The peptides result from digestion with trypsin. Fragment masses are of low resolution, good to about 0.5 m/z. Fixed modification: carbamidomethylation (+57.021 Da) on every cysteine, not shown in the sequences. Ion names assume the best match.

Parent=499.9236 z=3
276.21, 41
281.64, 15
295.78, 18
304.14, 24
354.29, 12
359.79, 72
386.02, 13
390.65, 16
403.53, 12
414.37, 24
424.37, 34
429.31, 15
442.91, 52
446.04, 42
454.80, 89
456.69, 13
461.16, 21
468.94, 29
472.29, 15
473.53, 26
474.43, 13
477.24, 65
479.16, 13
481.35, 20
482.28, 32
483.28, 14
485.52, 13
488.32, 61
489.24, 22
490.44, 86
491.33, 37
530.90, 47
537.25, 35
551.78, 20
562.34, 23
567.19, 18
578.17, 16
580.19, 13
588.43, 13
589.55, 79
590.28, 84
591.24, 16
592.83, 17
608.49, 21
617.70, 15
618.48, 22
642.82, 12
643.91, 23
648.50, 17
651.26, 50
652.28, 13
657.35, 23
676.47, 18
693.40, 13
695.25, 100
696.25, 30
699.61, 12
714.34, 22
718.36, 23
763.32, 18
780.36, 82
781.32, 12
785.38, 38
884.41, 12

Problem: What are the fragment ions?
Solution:
b6++	359.79
y6++	390.65
b7++	424.37
y7++	454.80
b4	477.24
b8++	481.35
y4	537.25
a5	562.34
b5	590.28
b5 13C	591.24
y9++	592.83
y5	651.26
y5 13C	652.28
y10++	657.35
b11++	676.47
b6	718.36
y6	780.36
y6 13C	781.32

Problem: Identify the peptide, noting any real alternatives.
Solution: LAEYIQENYNIK [very strong]